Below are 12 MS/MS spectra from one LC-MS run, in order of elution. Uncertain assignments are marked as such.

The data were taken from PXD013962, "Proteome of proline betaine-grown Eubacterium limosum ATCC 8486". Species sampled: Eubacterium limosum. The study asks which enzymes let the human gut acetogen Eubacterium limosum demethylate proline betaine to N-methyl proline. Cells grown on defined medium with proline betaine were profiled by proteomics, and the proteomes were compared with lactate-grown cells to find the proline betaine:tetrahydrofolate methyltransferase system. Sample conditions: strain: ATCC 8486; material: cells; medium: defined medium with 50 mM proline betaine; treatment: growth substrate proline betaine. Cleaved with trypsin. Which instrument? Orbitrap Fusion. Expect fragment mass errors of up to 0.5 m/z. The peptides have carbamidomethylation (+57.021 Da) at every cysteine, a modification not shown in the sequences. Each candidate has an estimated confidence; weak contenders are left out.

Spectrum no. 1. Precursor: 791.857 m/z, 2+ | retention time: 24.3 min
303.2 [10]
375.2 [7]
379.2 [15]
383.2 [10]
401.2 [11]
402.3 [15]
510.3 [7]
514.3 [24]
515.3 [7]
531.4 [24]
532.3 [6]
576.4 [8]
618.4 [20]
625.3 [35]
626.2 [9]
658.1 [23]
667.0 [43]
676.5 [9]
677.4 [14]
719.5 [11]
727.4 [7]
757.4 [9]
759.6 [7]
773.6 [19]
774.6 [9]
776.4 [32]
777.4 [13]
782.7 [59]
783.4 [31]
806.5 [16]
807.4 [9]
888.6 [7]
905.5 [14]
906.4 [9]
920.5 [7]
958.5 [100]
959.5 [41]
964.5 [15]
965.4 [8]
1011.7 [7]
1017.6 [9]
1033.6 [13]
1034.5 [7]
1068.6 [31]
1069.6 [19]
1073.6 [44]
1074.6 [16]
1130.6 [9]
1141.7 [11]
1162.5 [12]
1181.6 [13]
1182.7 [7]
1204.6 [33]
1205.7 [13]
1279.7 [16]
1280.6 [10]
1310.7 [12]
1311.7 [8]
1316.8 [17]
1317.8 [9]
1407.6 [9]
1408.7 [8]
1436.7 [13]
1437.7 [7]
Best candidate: SYQMDPANSEEALK - 90%
Share of listed intensity explained: 42%
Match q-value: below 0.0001
Measured neutral mass: 1581.699 Da
Ions assigned: 958.5 (y9) | 782.7 (precursor-H2O++) | 1073.6 (y10) | 667.0 (y12++) | 959.5 (y9 13C) | 625.3 (b5) | 1204.6 (y11) | 1074.6 (y10 13C) | 379.2 (b3) | 1436.7 (b13) | 1205.7 (y11 13C) | 676.5 (y6) | 626.2 (b5 13C) | 510.3 (b4) | 1437.7 (b13 13C)

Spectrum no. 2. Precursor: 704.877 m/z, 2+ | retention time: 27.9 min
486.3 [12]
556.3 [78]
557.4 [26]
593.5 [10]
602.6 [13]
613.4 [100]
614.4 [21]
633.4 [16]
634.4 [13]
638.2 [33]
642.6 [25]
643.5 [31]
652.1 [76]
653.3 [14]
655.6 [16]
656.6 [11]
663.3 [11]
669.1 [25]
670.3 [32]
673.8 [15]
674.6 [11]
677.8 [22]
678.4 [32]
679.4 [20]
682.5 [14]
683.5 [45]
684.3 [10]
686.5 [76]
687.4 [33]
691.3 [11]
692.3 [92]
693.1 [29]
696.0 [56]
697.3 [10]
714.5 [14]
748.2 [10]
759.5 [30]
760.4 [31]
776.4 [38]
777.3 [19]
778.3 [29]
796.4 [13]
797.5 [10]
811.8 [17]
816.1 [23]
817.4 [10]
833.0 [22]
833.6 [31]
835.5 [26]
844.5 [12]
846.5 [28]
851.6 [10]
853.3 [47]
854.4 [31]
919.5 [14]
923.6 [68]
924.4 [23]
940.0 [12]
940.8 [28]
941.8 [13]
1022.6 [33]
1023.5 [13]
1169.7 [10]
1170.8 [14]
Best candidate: LSSVVFYGPPGTGK - 90%
Share of listed intensity explained: 36%
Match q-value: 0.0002
Measured neutral mass: 1407.739 Da
Ions assigned: 613.4 (y7) | 556.3 (y6) | 923.6 (y9) | 696.0 (precursor-H2O++) | 853.3 (b8) | 776.4 (y8) | 1022.6 (y10) | 854.4 (b8 13C) | 835.5 (b8-H2O) | 557.4 (y6 13C) | 924.4 (y9 13C) | 614.4 (y7 13C) | 777.3 (y8 13C) | 633.4 (b6) | 796.4 (b7) | 1023.5 (y10 13C) | 486.3 (b5)

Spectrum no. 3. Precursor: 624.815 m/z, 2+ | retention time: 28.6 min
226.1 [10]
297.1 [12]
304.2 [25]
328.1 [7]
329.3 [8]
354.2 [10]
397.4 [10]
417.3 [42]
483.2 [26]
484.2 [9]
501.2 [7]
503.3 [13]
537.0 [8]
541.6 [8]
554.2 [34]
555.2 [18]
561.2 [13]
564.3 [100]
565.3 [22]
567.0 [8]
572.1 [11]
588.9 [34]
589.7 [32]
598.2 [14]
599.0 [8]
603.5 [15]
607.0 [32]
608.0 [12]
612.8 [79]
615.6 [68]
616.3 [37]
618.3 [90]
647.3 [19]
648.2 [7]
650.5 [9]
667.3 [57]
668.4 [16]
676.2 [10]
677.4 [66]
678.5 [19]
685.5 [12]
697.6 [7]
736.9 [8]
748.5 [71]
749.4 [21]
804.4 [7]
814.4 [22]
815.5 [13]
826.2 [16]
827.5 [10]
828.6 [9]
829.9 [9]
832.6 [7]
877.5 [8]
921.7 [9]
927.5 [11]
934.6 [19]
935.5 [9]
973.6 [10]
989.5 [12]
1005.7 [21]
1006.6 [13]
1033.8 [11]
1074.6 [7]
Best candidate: ENAGEALFLER - 99%
Share of listed intensity explained: 57%
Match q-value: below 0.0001
Measured neutral mass: 1247.615 Da
Ions assigned: 564.3 (y4) | 748.5 (y6) | 615.6 (precursor-H2O++) | 677.4 (y5) | 667.3 (b7-H2O) | 417.3 (y3) | 554.2 (b6-H2O) | 483.2 (b5-H2O) | 304.2 (y2) | 814.4 (b8-H2O) | 565.3 (y4 13C) | 1005.7 (y9) | 749.4 (y6 13C) | 678.5 (y5 13C) | 934.6 (y8) | 668.4 (b7-H2O 13C) | 1006.6 (y9 13C) | 815.5 (b8-H2O 13C) | 503.3 (y9++) | 685.5 (b7) | 297.1 (b3-H2O) | 927.5 (b9-H2O) | 572.1 (b6) | 226.1 (b2-H2O) | 354.2 (b4-H2O) | 935.5 (y8 13C) | 877.5 (y7) | 1074.6 (b10) | 501.2 (b5) | 804.4 (a8) | 832.6 (b8)

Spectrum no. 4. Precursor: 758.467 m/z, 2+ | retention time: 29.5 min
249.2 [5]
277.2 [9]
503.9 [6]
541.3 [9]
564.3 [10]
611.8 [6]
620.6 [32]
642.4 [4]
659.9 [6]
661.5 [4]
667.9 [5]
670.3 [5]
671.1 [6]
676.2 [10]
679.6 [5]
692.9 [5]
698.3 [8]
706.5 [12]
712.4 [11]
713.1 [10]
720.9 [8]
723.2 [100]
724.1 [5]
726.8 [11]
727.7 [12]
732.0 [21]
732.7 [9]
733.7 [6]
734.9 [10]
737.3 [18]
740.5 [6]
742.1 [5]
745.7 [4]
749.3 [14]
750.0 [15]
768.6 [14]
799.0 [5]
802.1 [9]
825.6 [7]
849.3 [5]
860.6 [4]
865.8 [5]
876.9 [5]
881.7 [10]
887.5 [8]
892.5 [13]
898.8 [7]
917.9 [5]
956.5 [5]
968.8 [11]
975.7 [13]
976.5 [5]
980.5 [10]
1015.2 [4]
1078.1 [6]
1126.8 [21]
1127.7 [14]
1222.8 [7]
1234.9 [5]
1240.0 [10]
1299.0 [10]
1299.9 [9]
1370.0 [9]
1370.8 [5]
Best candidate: YLLGTSLARPLIAK - 99%
Share of listed intensity explained: 34%
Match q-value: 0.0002
Measured neutral mass: 1514.919 Da
Ions assigned: 620.6 (y12++) | 1126.8 (y11) | 749.3 (precursor-H2O++) | 1127.7 (y11 13C) | 768.6 (y7) | 975.7 (b9) | 968.8 (y9) | 1299.0 (b12) | 881.7 (y8) | 564.3 (y11++) | 1240.0 (y12) | 541.3 (y5) | 1299.9 (b12 13C) | 277.2 (b2) | 1370.0 (b13) | 1222.8 (y12-NH3) | 976.5 (b9 13C) | 679.6 (y6-H2O) | 249.2 (a2) | 1370.8 (b13 13C)

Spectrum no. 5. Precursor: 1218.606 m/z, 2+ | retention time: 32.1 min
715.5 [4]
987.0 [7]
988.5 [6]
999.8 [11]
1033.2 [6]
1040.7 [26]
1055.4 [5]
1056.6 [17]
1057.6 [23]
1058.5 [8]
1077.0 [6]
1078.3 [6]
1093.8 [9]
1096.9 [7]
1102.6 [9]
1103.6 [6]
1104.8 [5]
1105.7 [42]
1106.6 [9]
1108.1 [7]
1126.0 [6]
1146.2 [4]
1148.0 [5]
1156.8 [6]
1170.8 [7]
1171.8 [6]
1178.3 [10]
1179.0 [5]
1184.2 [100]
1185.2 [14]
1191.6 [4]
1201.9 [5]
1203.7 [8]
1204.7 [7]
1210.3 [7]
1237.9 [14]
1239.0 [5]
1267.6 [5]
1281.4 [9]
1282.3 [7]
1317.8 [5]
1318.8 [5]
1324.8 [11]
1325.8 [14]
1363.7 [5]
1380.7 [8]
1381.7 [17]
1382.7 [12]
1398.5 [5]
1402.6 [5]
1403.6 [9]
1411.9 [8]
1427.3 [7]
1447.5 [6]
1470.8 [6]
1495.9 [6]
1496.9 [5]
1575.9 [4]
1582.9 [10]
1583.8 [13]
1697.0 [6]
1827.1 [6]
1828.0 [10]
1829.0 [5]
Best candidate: LNPDGIMLSNGPGNPEDNVEIIK - 90%
Share of listed intensity explained: 16%
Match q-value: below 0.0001
Measured neutral mass: 2435.197 Da
Ions assigned: 1056.6 (y9) | 1381.7 (y13) | 1382.7 (y13 13C) | 1324.8 (y12) | 1582.9 (y15) | 1380.7 (b14) | 1827.1 (y17) | 1495.9 (y14) | 1055.4 (b10) | 1496.9 (y14 13C) | 715.5 (y6) | 1191.6 (b12-H2O)

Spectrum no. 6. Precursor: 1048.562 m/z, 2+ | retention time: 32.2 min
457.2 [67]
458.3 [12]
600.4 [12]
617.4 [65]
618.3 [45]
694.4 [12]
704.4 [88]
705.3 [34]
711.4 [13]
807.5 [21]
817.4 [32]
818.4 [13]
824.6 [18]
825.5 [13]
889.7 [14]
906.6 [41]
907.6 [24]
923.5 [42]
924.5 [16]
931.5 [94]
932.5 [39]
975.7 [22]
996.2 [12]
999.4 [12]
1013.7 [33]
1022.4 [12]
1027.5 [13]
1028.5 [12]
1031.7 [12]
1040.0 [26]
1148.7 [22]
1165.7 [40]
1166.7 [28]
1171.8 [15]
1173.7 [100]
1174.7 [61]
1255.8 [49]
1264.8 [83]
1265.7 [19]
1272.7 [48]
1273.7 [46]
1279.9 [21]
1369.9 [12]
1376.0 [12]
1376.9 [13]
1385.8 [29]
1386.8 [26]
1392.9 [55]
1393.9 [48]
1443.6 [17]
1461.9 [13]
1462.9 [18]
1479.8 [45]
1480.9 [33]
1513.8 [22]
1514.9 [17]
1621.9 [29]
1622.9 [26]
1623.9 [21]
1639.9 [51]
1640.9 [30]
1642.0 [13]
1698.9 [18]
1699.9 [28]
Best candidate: VNAINAQLVELNISCPNVK - 99%
Share of listed intensity explained: 74%
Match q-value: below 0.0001
Measured neutral mass: 2095.109 Da
Ions assigned: 1173.7 (y10) | 931.5 (y8) | 704.4 (y6) | 457.2 (y4) | 617.4 (y5) | 1174.7 (y10 13C) | 1392.9 (b13) | 1639.9 (b15) | 1272.7 (y11) | 1393.9 (b13 13C) | 1273.7 (y11 13C) | 1479.8 (b14) | 923.5 (b9) | 906.6 (y16++) | 1165.7 (b11) | 932.5 (y8 13C) | 705.3 (y6 13C) | 1480.9 (b14 13C) | 817.4 (y7) | 1640.9 (b15 13C) | 1385.8 (y12) | 1621.9 (b15-H2O) | 1166.7 (b11 13C) | 1386.8 (y12 13C) | 1622.9 (b15-H2O 13C) | 1513.8 (y13) | 1148.7 (b11-NH3) | 807.5 (b8-NH3) | 1279.9 (b12) | 1462.9 (b14-NH3) | 824.6 (b8) | 1698.9 (y15) | 1514.9 (y13 13C) | 924.5 (b9 13C) | 711.4 (b7) | 818.4 (y7 13C) | 1461.9 (b14-H2O) | 1027.5 (y9-NH3) | 458.3 (y4 13C) | 694.4 (b7-NH3) | 600.4 (y5-NH3)

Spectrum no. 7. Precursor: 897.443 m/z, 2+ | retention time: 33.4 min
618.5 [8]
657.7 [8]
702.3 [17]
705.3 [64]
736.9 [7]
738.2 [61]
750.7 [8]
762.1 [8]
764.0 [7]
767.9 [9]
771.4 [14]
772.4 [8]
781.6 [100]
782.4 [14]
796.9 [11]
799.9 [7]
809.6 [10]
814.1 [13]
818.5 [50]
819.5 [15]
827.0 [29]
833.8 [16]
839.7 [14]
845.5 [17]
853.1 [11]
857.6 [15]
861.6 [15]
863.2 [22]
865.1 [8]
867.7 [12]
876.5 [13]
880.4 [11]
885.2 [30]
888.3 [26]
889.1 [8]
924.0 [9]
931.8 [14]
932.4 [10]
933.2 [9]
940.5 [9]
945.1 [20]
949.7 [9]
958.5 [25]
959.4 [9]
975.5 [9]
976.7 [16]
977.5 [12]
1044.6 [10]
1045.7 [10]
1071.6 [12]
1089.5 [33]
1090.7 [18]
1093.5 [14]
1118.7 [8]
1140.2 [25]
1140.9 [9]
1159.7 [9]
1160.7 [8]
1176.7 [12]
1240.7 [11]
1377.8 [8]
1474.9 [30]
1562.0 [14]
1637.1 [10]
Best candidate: TMSPSMDILISSNLER - 99%
Share of listed intensity explained: 48%
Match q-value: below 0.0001
Measured neutral mass: 1792.871 Da
Ions assigned: 781.6 (y14++) | 705.3 (y6) | 738.2 (y13++) | 818.5 (y7) | 1089.5 (b10) | 1474.9 (y13) | 958.5 (b9-H2O) | 863.2 (b8) | 845.5 (b8-H2O) | 976.7 (b9) | 819.5 (y7 13C) | 1562.0 (y14) | 1176.7 (b11) | 977.5 (b9 13C) | 1071.6 (b10-H2O) | 1044.6 (y9) | 959.4 (b9-H2O 13C) | 1159.7 (y10) | 618.5 (y5)

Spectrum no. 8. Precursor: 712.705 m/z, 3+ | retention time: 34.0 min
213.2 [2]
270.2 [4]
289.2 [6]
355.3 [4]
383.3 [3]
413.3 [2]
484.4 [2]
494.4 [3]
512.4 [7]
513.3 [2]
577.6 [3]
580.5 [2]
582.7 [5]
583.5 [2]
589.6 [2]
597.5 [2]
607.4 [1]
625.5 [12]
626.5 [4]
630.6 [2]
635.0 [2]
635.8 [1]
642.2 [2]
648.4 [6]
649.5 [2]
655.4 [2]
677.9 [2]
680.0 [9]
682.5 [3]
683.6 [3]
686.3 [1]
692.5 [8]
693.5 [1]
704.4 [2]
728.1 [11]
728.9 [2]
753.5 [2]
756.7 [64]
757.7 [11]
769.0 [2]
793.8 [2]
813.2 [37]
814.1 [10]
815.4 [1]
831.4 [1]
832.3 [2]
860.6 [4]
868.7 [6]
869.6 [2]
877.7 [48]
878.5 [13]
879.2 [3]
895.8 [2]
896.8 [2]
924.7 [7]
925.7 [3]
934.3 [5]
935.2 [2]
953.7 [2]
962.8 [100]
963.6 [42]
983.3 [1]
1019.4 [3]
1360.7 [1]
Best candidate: VLGLELGADDYLTKPFDNR - 99%
Share of listed intensity explained: 71%
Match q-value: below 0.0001
Measured neutral mass: 2135.093 Da
Ions assigned: 962.8 (y17++) | 756.7 (y13++) | 877.7 (y15++) | 813.2 (y14++) | 625.5 (b6) | 728.1 (y12++) | 680.0 (y18+++) | 692.5 (y11++) | 924.7 (b17++) | 512.4 (b5) | 289.2 (y2) | 648.4 (y5) | 934.3 (y16++) | 626.5 (b6 13C) | 270.2 (b3) | 860.6 (y7-NH3) | 577.6 (y9++) | 682.5 (b7) | 494.4 (b5-H2O) | 383.3 (b4) | 597.5 (a6) | 649.5 (y5 13C) | 635.0 (y10++) | 753.5 (b8) | 213.2 (b2) | 513.3 (b5 13C)

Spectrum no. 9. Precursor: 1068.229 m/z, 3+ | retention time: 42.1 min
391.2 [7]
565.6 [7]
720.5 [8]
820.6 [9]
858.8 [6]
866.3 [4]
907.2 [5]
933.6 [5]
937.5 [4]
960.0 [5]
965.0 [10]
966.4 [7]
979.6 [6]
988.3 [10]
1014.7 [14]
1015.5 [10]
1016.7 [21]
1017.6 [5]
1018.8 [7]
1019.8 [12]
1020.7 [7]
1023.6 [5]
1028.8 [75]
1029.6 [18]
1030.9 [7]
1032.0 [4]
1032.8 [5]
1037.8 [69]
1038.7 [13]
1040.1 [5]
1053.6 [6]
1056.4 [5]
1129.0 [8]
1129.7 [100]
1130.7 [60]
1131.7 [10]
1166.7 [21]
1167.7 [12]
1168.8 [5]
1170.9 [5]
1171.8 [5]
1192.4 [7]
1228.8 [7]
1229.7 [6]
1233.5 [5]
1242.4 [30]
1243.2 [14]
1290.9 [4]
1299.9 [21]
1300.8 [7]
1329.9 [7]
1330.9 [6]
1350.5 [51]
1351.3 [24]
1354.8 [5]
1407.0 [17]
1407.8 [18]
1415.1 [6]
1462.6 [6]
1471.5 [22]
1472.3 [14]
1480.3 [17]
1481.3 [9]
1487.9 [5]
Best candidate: NFEITDPESLDILKEETVPVLFNALVEK - 99%
Share of listed intensity explained: 61%
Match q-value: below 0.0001
Measured neutral mass: 3201.665 Da
Ions assigned: 1129.7 (y10) | 1028.8 (b18-H2O++ or y18++) | 1037.8 (b18++) | 1130.7 (y10 13C) | 1350.5 (y24++) | 1242.4 (y22++) | 1471.5 (y26++) | 1299.9 (y23++) | 1407.0 (y25++) | 1014.7 (y9-H2O) | 988.3 (b17++) | 1015.5 (y9-H2O 13C) | 820.6 (y7) | 720.5 (b6) | 1192.4 (b21++) | 1228.8 (y11) | 391.2 (b3) | 1329.9 (y12) | 1330.9 (y12 13C) | 858.8 (y15++) | 1229.7 (y11 13C) | 933.6 (y8) | 1487.9 (b13) | 1032.8 (y9) | 937.5 (b16++)

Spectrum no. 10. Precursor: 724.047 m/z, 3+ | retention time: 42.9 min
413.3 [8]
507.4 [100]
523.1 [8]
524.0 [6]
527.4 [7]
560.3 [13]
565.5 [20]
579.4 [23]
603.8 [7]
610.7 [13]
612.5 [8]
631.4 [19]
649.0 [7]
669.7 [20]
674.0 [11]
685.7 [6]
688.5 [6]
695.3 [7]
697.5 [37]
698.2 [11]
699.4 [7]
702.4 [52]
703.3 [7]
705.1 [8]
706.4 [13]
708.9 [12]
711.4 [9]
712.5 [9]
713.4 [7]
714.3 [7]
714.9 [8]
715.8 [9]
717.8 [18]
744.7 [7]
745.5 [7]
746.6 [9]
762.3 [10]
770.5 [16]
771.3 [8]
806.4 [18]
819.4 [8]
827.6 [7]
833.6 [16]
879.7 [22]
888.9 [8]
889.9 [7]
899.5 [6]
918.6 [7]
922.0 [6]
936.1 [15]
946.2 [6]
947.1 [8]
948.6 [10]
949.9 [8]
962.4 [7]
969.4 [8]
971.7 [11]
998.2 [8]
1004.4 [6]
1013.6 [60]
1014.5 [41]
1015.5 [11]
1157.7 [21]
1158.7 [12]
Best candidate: DAILFAMANPIPEIMPDLAK - 90%
Share of listed intensity explained: 47%
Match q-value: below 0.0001
Measured neutral mass: 2169.119 Da
Ions assigned: 507.4 (y9++) | 1013.6 (y9) | 1014.5 (y9 13C) | 579.4 (b11++) | 879.7 (y16++) | 1157.7 (b11) | 669.7 (y12++) | 631.4 (b6) | 833.6 (b8) | 770.5 (y14++ or y7-NH3) | 936.1 (y17++) | 560.3 (b5) | 1158.7 (b11 13C) | 762.3 (b7 or y14-NH3++) | 612.5 (y11++) | 705.1 (y13++) | 413.3 (b4) | 899.5 (y8-NH3)

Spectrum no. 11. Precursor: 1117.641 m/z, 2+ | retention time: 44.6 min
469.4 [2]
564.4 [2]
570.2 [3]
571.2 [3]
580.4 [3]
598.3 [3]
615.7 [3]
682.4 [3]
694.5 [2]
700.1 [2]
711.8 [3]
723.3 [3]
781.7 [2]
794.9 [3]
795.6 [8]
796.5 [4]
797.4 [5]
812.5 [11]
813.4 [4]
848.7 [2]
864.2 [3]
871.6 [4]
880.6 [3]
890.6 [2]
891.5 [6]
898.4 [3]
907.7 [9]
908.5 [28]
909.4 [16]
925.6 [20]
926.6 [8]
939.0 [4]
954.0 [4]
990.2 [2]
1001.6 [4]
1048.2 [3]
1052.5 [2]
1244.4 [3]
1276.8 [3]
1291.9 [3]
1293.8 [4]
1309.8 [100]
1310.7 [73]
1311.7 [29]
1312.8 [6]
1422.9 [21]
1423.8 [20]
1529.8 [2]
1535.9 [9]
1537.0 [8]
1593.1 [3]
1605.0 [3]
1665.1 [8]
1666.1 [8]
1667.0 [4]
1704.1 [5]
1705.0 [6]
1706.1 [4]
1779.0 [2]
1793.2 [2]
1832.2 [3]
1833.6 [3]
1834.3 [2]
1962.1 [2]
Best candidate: ITNIQELLPVLEQIVQQGAK - 99%
Share of listed intensity explained: 71%
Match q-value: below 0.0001
Measured neutral mass: 2233.267 Da
Ions assigned: 1309.8 (y12) | 1310.7 (y12 13C) | 908.5 (b8-NH3) | 1422.9 (y13) | 925.6 (b8) | 1423.8 (y13 13C) | 909.4 (b8-NH3 13C) | 812.5 (b7) | 907.7 (b8-H2O) | 1535.9 (y14) | 1537.0 (y14 13C) | 1666.1 (y15 13C) | 926.6 (b8 13C) | 1665.1 (y15) | 1705.0 (b15 13C) | 1704.1 (b15) | 813.4 (b7 13C) | 871.6 (y8) | 1605.0 (b14) | 682.4 (b6-NH3) | 1291.9 (y12-H2O) | 570.2 (b5) | 1832.2 (b16) | 1793.2 (y16)

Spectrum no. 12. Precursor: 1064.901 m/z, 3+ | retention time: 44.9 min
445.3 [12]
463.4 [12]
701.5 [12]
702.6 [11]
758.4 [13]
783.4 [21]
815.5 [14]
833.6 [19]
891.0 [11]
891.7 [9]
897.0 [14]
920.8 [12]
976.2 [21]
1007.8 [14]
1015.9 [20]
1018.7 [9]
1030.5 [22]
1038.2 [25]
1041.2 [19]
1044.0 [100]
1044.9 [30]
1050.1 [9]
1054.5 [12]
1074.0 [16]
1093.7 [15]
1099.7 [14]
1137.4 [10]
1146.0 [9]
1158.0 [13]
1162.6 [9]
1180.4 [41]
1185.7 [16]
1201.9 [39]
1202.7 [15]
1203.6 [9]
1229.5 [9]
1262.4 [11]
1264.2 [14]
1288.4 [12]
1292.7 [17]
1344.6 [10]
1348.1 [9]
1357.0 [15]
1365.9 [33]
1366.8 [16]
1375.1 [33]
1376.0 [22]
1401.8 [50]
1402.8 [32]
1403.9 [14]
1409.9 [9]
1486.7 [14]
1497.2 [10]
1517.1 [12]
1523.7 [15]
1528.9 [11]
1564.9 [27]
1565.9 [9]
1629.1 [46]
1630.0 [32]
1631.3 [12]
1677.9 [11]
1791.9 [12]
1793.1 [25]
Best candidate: VVFVPNFNVSVAEIIYPAAEISEQISTAGK - 45%; else VVFVPNFNVSVAELIYPAAEISEQISTAGK - 45%
These differ only by I and L, which have the same mass.
Measured neutral mass: 3191.681 Da
Ions assigned for the first candidate: 1401.8 (y14) | 1629.1 (b15) | 1180.4 (b22++) | 1375.1 (y26++) | 1365.9 (b25++) | 1630.0 (b15 13C) | 1564.9 (y15) | 783.4 (y15++) | 833.6 (y8) | 1185.7 (b11-NH3) | 1357.0 (b25-H2O++) | 1523.7 (b29++) | 463.4 (y5) | 701.5 (y14++) | 445.3 (b4 or y5-H2O) | 1791.9 (b16) | 1677.9 (y16) | 1137.4 (b21++) | 1565.9 (y15 13C) | 1162.6 (y11)